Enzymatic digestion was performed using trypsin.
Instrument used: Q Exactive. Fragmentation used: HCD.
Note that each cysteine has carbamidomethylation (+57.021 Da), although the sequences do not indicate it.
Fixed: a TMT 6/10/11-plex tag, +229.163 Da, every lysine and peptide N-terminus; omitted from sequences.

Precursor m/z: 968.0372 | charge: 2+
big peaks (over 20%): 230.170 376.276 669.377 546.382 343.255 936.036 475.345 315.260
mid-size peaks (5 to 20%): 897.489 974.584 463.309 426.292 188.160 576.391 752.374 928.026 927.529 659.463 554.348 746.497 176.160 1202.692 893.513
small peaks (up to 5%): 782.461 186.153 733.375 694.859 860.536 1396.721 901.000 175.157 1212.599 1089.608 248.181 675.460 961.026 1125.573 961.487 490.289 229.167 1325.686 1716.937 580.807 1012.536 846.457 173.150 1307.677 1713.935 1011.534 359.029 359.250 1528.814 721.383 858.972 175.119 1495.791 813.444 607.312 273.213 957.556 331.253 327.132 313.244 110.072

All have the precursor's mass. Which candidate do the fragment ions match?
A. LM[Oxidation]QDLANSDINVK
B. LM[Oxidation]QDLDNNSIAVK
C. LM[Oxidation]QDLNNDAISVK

Answer: B
Matched b and y ions per candidate: 8 for A, 14 for B and 10 for C.

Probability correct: 99%
Ion assignments: 230.170 is whole tag, 376.276 is y1, 669.377 is b4-CH4SO, 546.382 is y3, 343.255 is b1, 936.036 is p-CH4SO^2, 475.345 is y2, 315.260 is a1, 897.489 is b6-CH4SO, 974.584 is y7, 426.292 is b2-CH4SO, 659.463 is y4, 554.348 is b3-CH4SO, 746.497 is y5, 1202.692 is y9, 782.461 is b5-CH4SO, 733.375 is b4, 860.536 is y6, 1396.721 is b11-CH4SO, 1212.599 is b9-CH4SO, 1089.608 is y8, 1125.573 is b8-CH4SO, 961.487 is b6, 490.289 is b2, 1325.686 is b10-CH4SO, 1012.536 is b7-CH4SO iso1, 846.457 is b5, 1011.534 is b7-CH4SO, 359.250 is y1-NH3, 1528.814 is y12-CH4SO, 1495.791 is b12-CH4SO, 957.556 is y7-NH3